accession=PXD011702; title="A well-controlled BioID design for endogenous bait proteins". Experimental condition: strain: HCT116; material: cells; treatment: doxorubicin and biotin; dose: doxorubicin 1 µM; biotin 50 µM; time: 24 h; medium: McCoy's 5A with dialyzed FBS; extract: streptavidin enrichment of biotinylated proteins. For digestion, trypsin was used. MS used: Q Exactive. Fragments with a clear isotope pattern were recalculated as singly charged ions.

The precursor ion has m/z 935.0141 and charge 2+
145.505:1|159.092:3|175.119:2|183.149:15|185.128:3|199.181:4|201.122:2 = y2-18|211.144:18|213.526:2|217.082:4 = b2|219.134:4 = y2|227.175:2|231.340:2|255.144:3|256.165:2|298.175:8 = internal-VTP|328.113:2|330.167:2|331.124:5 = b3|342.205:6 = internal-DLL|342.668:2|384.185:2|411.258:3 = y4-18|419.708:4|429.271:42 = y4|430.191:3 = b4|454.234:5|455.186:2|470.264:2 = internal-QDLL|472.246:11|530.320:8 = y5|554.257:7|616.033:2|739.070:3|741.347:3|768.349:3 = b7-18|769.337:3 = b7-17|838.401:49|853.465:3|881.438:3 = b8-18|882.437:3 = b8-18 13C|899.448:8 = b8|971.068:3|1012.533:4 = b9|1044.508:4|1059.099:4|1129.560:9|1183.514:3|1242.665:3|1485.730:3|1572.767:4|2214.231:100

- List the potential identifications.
  SENVQDLLLLDVTPLSL 99%

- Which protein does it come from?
  Heat shock-related 70 kDa protein 2 (HSPA2, P54652), residues 388 to 404 (other genes whose proteins hold it: 1).

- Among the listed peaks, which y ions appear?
  y2, y4 and y5.

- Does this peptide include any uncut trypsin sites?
  None present.

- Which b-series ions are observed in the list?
  b2, b3, b4, b8 and b9.